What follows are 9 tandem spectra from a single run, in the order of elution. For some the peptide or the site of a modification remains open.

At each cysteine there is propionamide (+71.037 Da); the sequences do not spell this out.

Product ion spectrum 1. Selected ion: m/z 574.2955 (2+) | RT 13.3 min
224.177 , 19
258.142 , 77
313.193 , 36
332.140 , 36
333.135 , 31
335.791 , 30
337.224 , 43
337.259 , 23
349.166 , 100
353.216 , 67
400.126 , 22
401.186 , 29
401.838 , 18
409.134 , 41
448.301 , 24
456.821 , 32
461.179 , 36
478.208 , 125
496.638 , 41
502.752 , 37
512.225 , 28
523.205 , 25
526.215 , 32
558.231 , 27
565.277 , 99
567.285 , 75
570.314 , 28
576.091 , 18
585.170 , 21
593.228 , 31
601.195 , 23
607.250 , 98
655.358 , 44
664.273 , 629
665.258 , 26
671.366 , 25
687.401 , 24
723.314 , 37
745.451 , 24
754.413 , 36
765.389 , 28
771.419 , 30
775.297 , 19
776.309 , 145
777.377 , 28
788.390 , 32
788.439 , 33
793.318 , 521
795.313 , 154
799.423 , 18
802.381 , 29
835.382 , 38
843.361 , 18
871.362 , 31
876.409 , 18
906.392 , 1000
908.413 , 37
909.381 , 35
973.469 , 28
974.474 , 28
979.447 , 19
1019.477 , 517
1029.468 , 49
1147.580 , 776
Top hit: KLLEGEECR, 0.99
Formula: C47H82N14O17S; Calculated monoisotopic mass: 1146.5703 Da; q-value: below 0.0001
Annotated peaks:
224.177 , 19 b(2)-H2O
258.142 , 77 ?
313.193 , 36 ?
332.140 , 36 y(2)-NH3
333.135 , 31 ?
335.791 , 30 ?
337.224 , 43 ?
337.259 , 23 b(3)-H2O
349.166 , 100 y(2)
353.216 , 67 ?
400.126 , 22 ?
401.186 , 29 ?
401.838 , 18 ?
409.134 , 41 ?
448.301 , 24 ?
456.821 , 32 ?
461.179 , 36 y(3)-NH3
478.208 , 125 y(3)
496.638 , 41 ?
502.752 , 37 ?
512.225 , 28 ?
523.205 , 25 ?
526.215 , 32 ?
558.231 , 27 ?
565.277 , 99 ?
567.285 , 75 ?
570.314 , 28 ?
576.091 , 18 ?
585.170 , 21 ?
593.228 , 31 ?
601.195 , 23 ?
607.250 , 98 y(4)
655.358 , 44 ?
664.273 , 629 y(5)
665.258 , 26 ?
671.366 , 25 ?
687.401 , 24 ?
723.314 , 37 ?
745.451 , 24 ?
754.413 , 36 ?
765.389 , 28 ?
771.419 , 30 ?
775.297 , 19 y(6)-H2O
776.309 , 145 ?
777.377 , 28 ?
788.390 , 32 ?
788.439 , 33 ?
793.318 , 521 y(6)
795.313 , 154 ?
799.423 , 18 b(7)
802.381 , 29 ?
835.382 , 38 ?
843.361 , 18 ?
871.362 , 31 ?
876.409 , 18 ?
906.392 , 1000 y(7)
908.413 , 37 ?
909.381 , 35 ?
973.469 , 28 b(8)
974.474 , 28 b(8) iso1
979.447 , 19 ?
1019.477 , 517 y(8)
1029.468 , 49 ?
1147.580 , 776 parent

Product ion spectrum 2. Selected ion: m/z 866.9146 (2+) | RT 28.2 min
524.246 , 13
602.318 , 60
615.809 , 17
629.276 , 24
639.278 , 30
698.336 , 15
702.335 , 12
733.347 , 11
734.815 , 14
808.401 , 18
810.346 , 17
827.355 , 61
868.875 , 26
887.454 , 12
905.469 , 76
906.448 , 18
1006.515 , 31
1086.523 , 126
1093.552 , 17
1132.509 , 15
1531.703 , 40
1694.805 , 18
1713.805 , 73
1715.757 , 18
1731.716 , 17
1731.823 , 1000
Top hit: CSVNATPQQMPQTEK, 0.60
Annotated peaks:
524.246 , 13 ?
602.318 , 60 y(5)
615.809 , 17 ?
629.276 , 24 b(6)-H2O
639.278 , 30 ?
698.336 , 15 ?
702.335 , 12 ?
733.347 , 11 y(6)
734.815 , 14 ?
808.401 , 18 ?
810.346 , 17 ?
827.355 , 61 ?
868.875 , 26 ?
887.454 , 12 ?
905.469 , 76 ?
906.448 , 18 ?
1006.515 , 31 ?
1086.523 , 126 y(9)
1093.552 , 17 ?
1132.509 , 15 ?
1531.703 , 40 ?
1694.805 , 18 ?
1713.805 , 73 ?
1715.757 , 18 ?
1731.716 , 17 ?
1731.823 , 1000 ?

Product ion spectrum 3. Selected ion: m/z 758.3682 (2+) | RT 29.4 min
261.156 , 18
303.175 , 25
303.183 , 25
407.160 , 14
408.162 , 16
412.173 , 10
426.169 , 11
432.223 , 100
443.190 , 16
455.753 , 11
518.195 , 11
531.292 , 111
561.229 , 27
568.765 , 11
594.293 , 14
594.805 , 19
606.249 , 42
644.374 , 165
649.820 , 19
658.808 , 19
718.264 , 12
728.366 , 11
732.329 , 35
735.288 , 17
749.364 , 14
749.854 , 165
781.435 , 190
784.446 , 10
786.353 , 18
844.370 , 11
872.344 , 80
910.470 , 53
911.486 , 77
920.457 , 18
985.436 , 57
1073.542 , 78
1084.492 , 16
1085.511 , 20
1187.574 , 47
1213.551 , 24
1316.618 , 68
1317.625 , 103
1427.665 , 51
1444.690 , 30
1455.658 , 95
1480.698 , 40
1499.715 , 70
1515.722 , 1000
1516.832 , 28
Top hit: AQENYEHLVEQR, 0.99
Formula: C64H98N20O23; Calculated monoisotopic mass: 1514.7114 Da; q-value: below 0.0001; Taxon: Homo sapiens
Annotated peaks:
261.156 , 18 ?
303.175 , 25 y(2)
303.183 , 25 ?
407.160 , 14 ?
408.162 , 16 ?
412.173 , 10 ?
426.169 , 11 b(4)-NH3
432.223 , 100 y(3)
443.190 , 16 b(4)
455.753 , 11 ?
518.195 , 11 ?
531.292 , 111 y(4)
561.229 , 27 ?
568.765 , 11 ?
594.293 , 14 y(9)++
594.805 , 19 ?
606.249 , 42 b(5)
644.374 , 165 y(5)
649.820 , 19 y(10)-H2O++
658.808 , 19 y(10)++
718.264 , 12 b(6)-NH3
728.366 , 11 ?
732.329 , 35 ?
735.288 , 17 b(6)
749.364 , 14 parent-H2O++
749.854 , 165 parent-NH3++
781.435 , 190 y(6)
784.446 , 10 ?
786.353 , 18 ?
844.370 , 11 ?
872.344 , 80 b(7)
910.470 , 53 y(7)
911.486 , 77 ?
920.457 , 18 ?
985.436 , 57 b(8)
1073.542 , 78 y(8)
1084.492 , 16 b(9)
1085.511 , 20 ?
1187.574 , 47 y(9)
1213.551 , 24 b(10)
1316.618 , 68 y(10)
1317.625 , 103 y(10) iso1
1427.665 , 51 y(11)-NH3
1444.690 , 30 y(11)
1455.658 , 95 ?
1480.698 , 40 ?
1499.715 , 70 ?
1515.722 , 1000 parent
1516.832 , 28 ?

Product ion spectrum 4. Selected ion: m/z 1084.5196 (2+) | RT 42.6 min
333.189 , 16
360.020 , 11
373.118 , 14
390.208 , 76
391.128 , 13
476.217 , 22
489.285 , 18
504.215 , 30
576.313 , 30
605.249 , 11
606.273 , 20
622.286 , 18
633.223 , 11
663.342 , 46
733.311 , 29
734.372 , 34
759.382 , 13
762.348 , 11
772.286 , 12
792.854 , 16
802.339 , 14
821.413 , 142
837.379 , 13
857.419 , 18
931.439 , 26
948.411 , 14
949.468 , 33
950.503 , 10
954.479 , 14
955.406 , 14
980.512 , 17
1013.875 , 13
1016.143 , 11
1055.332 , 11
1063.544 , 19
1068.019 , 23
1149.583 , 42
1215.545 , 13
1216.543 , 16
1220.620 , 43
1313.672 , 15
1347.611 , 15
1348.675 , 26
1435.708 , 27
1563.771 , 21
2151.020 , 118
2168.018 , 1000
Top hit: CSELTQSQASLQSASSVGSAR, 0.99
Formula: C85H146N28O36S; Calculated monoisotopic mass: 2167.0175 Da; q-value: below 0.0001; Taxon: Homo sapiens
Annotated peaks:
333.189 , 16 y(3)
360.020 , 11 ?
373.118 , 14 b(3)-H2O
390.208 , 76 y(4)
391.128 , 13 b(3)
476.217 , 22 a(4)
489.285 , 18 y(5)
504.215 , 30 b(4)
576.313 , 30 y(6)
605.249 , 11 b(5)
606.273 , 20 ?
622.286 , 18 ?
633.223 , 11 ?
663.342 , 46 y(7)
733.311 , 29 b(6)
734.372 , 34 y(8)
759.382 , 13 ?
762.348 , 11 ?
772.286 , 12 ?
792.854 , 16 ?
802.339 , 14 b(7)-H2O
821.413 , 142 y(9)
837.379 , 13 ?
857.419 , 18 ?
931.439 , 26 ?
948.411 , 14 b(8)
949.468 , 33 y(10)
950.503 , 10 ?
954.479 , 14 ?
955.406 , 14 ?
980.512 , 17 ?
1013.875 , 13 ?
1016.143 , 11 ?
1055.332 , 11 ?
1063.544 , 19 ?
1068.019 , 23 ?
1149.583 , 42 y(12)
1215.545 , 13 ?
1216.543 , 16 ?
1220.620 , 43 y(13)
1313.672 , 15 ?
1347.611 , 15 b(12)
1348.675 , 26 y(14)
1435.708 , 27 y(15)
1563.771 , 21 y(16)
2151.020 , 118 ?
2168.018 , 1000 parent

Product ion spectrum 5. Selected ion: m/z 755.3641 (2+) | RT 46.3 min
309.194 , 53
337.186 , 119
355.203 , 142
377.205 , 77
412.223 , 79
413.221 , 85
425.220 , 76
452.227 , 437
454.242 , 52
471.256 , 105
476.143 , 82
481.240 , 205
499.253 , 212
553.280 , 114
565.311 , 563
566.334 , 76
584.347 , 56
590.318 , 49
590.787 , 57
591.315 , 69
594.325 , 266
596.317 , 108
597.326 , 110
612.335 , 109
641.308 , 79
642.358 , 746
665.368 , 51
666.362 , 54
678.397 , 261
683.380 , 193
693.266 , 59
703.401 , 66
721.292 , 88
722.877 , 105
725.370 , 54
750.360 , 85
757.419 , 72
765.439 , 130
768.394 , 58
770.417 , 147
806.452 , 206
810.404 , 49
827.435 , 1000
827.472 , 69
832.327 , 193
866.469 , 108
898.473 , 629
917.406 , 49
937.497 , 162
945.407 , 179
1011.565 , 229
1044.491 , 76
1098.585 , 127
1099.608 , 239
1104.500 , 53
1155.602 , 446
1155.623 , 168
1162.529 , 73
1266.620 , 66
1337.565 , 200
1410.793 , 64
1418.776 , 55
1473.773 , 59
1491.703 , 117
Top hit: IQHSSALSSCYSR, 0.90
Formula: C62H100N20O22S; Calculated monoisotopic mass: 1508.7042 Da; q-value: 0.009; Taxon: Homo sapiens
Annotated peaks:
309.194 , 53 ?
337.186 , 119 ?
355.203 , 142 ?
377.205 , 77 ?
412.223 , 79 ?
413.221 , 85 ?
425.220 , 76 y(3)
452.227 , 437 ?
454.242 , 52 ?
471.256 , 105 ?
476.143 , 82 ?
481.240 , 205 ?
499.253 , 212 ?
553.280 , 114 b(5)
565.311 , 563 ?
566.334 , 76 ?
584.347 , 56 ?
590.318 , 49 ?
590.787 , 57 ?
591.315 , 69 ?
594.325 , 266 ?
596.317 , 108 ?
597.326 , 110 ?
612.335 , 109 ?
641.308 , 79 ?
642.358 , 746 ?
665.368 , 51 ?
666.362 , 54 ?
678.397 , 261 ?
683.380 , 193 ?
693.266 , 59 ?
703.401 , 66 ?
721.292 , 88 ?
722.877 , 105 ?
725.370 , 54 ?
750.360 , 85 ?
757.419 , 72 ?
765.439 , 130 ?
768.394 , 58 ?
770.417 , 147 ?
806.452 , 206 ?
810.404 , 49 ?
827.435 , 1000 ?
827.472 , 69 ?
832.327 , 193 ?
866.469 , 108 ?
898.473 , 629 ?
917.406 , 49 ?
937.497 , 162 ?
945.407 , 179 ?
1011.565 , 229 ?
1044.491 , 76 y(9)
1098.585 , 127 ?
1099.608 , 239 ?
1104.500 , 53 ?
1155.602 , 446 ?
1155.623 , 168 ?
1162.529 , 73 ?
1266.620 , 66 ?
1337.565 , 200 ?
1410.793 , 64 ?
1418.776 , 55 ?
1473.773 , 59 ?
1491.703 , 117 ?

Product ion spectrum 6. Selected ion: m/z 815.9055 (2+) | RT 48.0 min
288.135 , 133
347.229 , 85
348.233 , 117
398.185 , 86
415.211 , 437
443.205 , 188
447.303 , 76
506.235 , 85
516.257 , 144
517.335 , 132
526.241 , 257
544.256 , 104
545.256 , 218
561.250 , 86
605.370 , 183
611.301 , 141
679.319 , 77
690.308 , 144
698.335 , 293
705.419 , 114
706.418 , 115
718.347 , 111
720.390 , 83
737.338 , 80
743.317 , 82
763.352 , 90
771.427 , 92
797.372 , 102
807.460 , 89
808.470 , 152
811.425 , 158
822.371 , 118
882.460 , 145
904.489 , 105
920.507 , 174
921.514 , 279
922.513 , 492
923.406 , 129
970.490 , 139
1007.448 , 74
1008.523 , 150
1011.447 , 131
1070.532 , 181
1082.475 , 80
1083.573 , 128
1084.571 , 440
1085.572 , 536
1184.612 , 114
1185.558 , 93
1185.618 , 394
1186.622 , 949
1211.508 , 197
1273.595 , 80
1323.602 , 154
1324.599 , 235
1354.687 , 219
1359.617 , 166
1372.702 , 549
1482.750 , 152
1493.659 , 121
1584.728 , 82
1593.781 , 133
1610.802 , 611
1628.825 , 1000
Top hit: ASLSSDTSALSYDSVK, 0.90
Formula: C68H111N17O29; Calculated monoisotopic mass: 1629.7734 Da; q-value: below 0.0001; Taxon: Homo sapiens
Annotated peaks:
288.135 , 133 ?
347.229 , 85 ?
348.233 , 117 ?
398.185 , 86 ?
415.211 , 437 ?
443.205 , 188 ?
447.303 , 76 ?
506.235 , 85 ?
516.257 , 144 ?
517.335 , 132 ?
526.241 , 257 ?
544.256 , 104 ?
545.256 , 218 ?
561.250 , 86 b(6)
605.370 , 183 ?
611.301 , 141 y(5)
679.319 , 77 ?
690.308 , 144 ?
698.335 , 293 y(6)
705.419 , 114 ?
706.418 , 115 ?
718.347 , 111 ?
720.390 , 83 ?
737.338 , 80 ?
743.317 , 82 ?
763.352 , 90 ?
771.427 , 92 ?
797.372 , 102 ?
807.460 , 89 ?
808.470 , 152 ?
811.425 , 158 y(7)
822.371 , 118 ?
882.460 , 145 y(8)
904.489 , 105 ?
920.507 , 174 ?
921.514 , 279 ?
922.513 , 492 ?
923.406 , 129 ?
970.490 , 139 ?
1007.448 , 74 ?
1008.523 , 150 ?
1011.447 , 131 ?
1070.532 , 181 y(10)
1082.475 , 80 ?
1083.573 , 128 ?
1084.571 , 440 ?
1085.572 , 536 ?
1184.612 , 114 ?
1185.558 , 93 y(11)
1185.618 , 394 ?
1186.622 , 949 ?
1211.508 , 197 ?
1273.595 , 80 ?
1323.602 , 154 ?
1324.599 , 235 ?
1354.687 , 219 ?
1359.617 , 166 y(13)
1372.702 , 549 ?
1482.750 , 152 ?
1493.659 , 121 ?
1584.728 , 82 ?
1593.781 , 133 ?
1610.802 , 611 ?
1628.825 , 1000 ?

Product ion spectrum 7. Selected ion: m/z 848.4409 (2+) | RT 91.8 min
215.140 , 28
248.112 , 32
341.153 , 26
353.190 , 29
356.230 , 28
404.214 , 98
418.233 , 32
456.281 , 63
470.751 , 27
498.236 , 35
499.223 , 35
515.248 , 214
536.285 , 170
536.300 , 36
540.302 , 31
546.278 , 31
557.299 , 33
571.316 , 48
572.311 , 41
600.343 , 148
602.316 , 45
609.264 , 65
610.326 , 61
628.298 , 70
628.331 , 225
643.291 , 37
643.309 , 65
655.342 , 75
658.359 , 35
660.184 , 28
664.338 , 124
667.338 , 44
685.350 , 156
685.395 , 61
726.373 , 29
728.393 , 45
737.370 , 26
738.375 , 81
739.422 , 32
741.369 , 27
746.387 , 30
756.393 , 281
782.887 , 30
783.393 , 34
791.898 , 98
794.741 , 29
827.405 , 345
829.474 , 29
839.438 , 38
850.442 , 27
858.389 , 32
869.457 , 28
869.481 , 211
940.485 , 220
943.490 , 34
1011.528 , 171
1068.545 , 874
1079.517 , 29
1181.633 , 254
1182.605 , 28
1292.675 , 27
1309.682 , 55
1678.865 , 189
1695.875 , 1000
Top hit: GRPCTQLLQLNPER, 0.30 / GRPCTQLQLLNPER, 0.20
Annotated peaks for the first candidate:
215.140 , 28 ?
248.112 , 32 ?
341.153 , 26 ?
353.190 , 29 ?
356.230 , 28 ?
404.214 , 98 ?
418.233 , 32 ?
456.281 , 63 ?
470.751 , 27 b(8)++
498.236 , 35 y(4)-NH3
499.223 , 35 ?
515.248 , 214 y(4)
536.285 , 170 ?
536.300 , 36 ?
540.302 , 31 ?
546.278 , 31 ?
557.299 , 33 ?
571.316 , 48 ?
572.311 , 41 ?
600.343 , 148 ?
602.316 , 45 ?
609.264 , 65 ?
610.326 , 61 y(5)-H2O
628.298 , 70 ?
628.331 , 225 y(5)
643.291 , 37 ?
643.309 , 65 ?
655.342 , 75 ?
658.359 , 35 ?
660.184 , 28 ?
664.338 , 124 ?
667.338 , 44 ?
685.350 , 156 ?
685.395 , 61 ?
726.373 , 29 ?
728.393 , 45 ?
737.370 , 26 ?
738.375 , 81 y(6)-H2O
739.422 , 32 ?
741.369 , 27 ?
746.387 , 30 ?
756.393 , 281 y(6)
782.887 , 30 ?
783.393 , 34 ?
791.898 , 98 ?
794.741 , 29 ?
827.405 , 345 b(7)
829.474 , 29 ?
839.438 , 38 parent-H2O++
850.442 , 27 ?
858.389 , 32 ?
869.457 , 28 ?
869.481 , 211 y(7)
940.485 , 220 b(8)
943.490 , 34 ?
1011.528 , 171 ?
1068.545 , 874 b(9)
1079.517 , 29 ?
1181.633 , 254 b(10)
1182.605 , 28 ?
1292.675 , 27 ?
1309.682 , 55 ?
1678.865 , 189 ?
1695.875 , 1000 parent

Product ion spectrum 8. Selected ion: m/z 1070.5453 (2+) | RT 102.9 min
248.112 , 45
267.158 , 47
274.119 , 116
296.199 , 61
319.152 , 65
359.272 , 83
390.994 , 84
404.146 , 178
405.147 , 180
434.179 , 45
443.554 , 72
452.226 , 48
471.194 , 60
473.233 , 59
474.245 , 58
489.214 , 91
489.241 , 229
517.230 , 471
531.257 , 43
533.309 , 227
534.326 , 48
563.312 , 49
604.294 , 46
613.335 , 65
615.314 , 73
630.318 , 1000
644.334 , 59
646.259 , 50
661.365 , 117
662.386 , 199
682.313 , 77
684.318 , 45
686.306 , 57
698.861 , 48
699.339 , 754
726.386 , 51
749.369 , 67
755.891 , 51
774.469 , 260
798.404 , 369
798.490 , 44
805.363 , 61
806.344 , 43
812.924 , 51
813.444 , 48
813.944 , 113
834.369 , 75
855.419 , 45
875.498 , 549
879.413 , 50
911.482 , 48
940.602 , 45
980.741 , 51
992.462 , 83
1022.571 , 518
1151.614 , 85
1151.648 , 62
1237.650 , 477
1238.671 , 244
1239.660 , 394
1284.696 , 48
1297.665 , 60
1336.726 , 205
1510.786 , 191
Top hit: [-17.0265]-QYEILCVSQFTLQCVLK, 0.99
Formula: C97H154N22O28S2; Calculated monoisotopic mass: 2139.0744 Da; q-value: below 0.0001; Taxon: Homo sapiens
Annotated peaks:
248.112 , 45 ?
267.158 , 47 ?
274.119 , 116 ?
296.199 , 61 ?
319.152 , 65 ?
359.272 , 83 y(3)
390.994 , 84 ?
404.146 , 178 b(3)
405.147 , 180 ?
434.179 , 45 ?
443.554 , 72 ?
452.226 , 48 ?
471.194 , 60 ?
473.233 , 59 ?
474.245 , 58 ?
489.214 , 91 int(CVSQ)
489.241 , 229 ?
517.230 , 471 b(4)
531.257 , 43 ?
533.309 , 227 y(4)
534.326 , 48 ?
563.312 , 49 ?
604.294 , 46 ?
613.335 , 65 ?
615.314 , 73 ?
630.318 , 1000 b(5)
644.334 , 59 y(5)-NH3
646.259 , 50 ?
661.365 , 117 y(5)
662.386 , 199 ?
682.313 , 77 ?
684.318 , 45 ?
686.306 , 57 ?
698.861 , 48 ?
699.339 , 754 ?
726.386 , 51 ?
749.369 , 67 ?
755.891 , 51 y(12)++
774.469 , 260 y(6)
798.404 , 369 ?
798.490 , 44 ?
805.363 , 61 ?
806.344 , 43 ?
812.924 , 51 ?
813.444 , 48 ?
813.944 , 113 ?
834.369 , 75 ?
855.419 , 45 ?
875.498 , 549 y(7)
879.413 , 50 ?
911.482 , 48 ?
940.602 , 45 ?
980.741 , 51 ?
992.462 , 83 ?
1022.571 , 518 y(8)
1151.614 , 85 ?
1151.648 , 62 ?
1237.650 , 477 y(10)
1238.671 , 244 ?
1239.660 , 394 ?
1284.696 , 48 ?
1297.665 , 60 ?
1336.726 , 205 y(11)
1510.786 , 191 y(12)

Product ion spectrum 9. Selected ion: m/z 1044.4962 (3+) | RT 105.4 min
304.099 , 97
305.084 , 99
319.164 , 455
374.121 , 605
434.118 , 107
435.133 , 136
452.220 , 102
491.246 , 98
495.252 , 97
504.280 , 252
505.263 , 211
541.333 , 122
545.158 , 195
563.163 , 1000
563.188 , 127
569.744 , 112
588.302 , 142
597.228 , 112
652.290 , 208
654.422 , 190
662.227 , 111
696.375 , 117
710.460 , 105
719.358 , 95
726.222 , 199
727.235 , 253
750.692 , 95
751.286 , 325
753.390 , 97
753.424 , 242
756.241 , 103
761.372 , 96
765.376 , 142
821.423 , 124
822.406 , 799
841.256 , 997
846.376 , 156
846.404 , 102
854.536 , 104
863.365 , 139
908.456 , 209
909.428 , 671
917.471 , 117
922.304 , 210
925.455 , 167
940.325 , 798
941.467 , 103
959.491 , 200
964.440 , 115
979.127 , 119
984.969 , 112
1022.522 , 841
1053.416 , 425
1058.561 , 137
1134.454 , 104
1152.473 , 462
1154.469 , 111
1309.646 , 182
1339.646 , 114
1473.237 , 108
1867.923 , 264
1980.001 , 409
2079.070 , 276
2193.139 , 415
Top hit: [+42.0106]-M[+15.9949]DEEYDVIVLGTGLTECILSGIM[+15.9949]SVNGK, 0.90
Formula: C133H219N31O49S3; Calculated monoisotopic mass: 3130.4760 Da; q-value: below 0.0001; Taxon: Homo sapiens
Annotated peaks:
304.099 , 97 ?
305.084 , 99 b(2)
319.164 , 455 ?
374.121 , 605 int(DEE)
434.118 , 107 b(3)
435.133 , 136 ?
452.220 , 102 ?
491.246 , 98 ?
495.252 , 97 ?
504.280 , 252 y(5)
505.263 , 211 ?
541.333 , 122 ?
545.158 , 195 b(4)-H2O
563.163 , 1000 b(4)
563.188 , 127 ?
569.744 , 112 ?
588.302 , 142 ?
597.228 , 112 ?
652.290 , 208 ?
654.422 , 190 ?
662.227 , 111 b(5)-CH4SO
696.375 , 117 ?
710.460 , 105 ?
719.358 , 95 y(13)++
726.222 , 199 b(5)
727.235 , 253 ?
750.692 , 95 ?
751.286 , 325 ?
753.390 , 97 ?
753.424 , 242 ?
756.241 , 103 ?
761.372 , 96 y(14)-NH3++
765.376 , 142 ?
821.423 , 124 y(8)
822.406 , 799 ?
841.256 , 997 b(6)
846.376 , 156 ?
846.404 , 102 ?
854.536 , 104 ?
863.365 , 139 ?
908.456 , 209 y(9)
909.428 , 671 ?
917.471 , 117 ?
922.304 , 210 b(7)-H2O
925.455 , 167 y(18)-NH3++
940.325 , 798 b(7)
941.467 , 103 ?
959.491 , 200 ?
964.440 , 115 ?
979.127 , 119 ?
984.969 , 112 ?
1022.522 , 841 ?
1053.416 , 425 b(8)
1058.561 , 137 ?
1134.454 , 104 b(9)-H2O
1152.473 , 462 b(9)
1154.469 , 111 ?
1309.646 , 182 ?
1339.646 , 114 ?
1473.237 , 108 ?
1867.923 , 264 ?
1980.001 , 409 y(19)
2079.070 , 276 y(20)
2193.139 , 415 ?

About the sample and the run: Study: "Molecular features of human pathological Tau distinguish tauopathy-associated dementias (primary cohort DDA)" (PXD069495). Sample source (organism): Homo sapiens. Conditions of this sample: material: cerebral cortex; clinical group: Alzheimer disease; extract: sarkosyl-insoluble fraction. Digestion enzyme: trypsin. Which instrument? timsTOF Pro.